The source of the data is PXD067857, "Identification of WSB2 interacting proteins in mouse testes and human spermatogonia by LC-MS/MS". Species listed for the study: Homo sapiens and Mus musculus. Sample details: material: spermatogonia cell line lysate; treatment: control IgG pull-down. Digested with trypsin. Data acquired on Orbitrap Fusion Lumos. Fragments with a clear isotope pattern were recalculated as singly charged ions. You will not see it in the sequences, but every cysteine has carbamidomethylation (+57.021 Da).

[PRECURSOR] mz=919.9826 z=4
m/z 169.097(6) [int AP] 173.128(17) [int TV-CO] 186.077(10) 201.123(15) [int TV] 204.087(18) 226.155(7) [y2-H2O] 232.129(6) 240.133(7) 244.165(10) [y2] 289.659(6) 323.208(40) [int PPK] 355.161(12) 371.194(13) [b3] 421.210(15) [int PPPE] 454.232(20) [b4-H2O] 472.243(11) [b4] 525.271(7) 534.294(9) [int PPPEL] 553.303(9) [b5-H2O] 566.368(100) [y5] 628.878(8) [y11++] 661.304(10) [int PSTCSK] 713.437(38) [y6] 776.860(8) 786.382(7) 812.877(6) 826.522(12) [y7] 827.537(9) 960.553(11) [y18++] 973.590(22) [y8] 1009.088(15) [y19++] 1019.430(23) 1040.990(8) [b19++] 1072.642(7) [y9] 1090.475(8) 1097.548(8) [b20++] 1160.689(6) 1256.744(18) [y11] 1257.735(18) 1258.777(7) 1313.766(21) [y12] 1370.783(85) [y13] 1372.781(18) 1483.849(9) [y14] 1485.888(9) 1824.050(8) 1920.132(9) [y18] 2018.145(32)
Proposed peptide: VDK(fo)TVAPSTCSKPTCPPPELLGGPSVFIFPPKPK
Estimated confidence: 0.40
Neutral mass: 3675.901 Da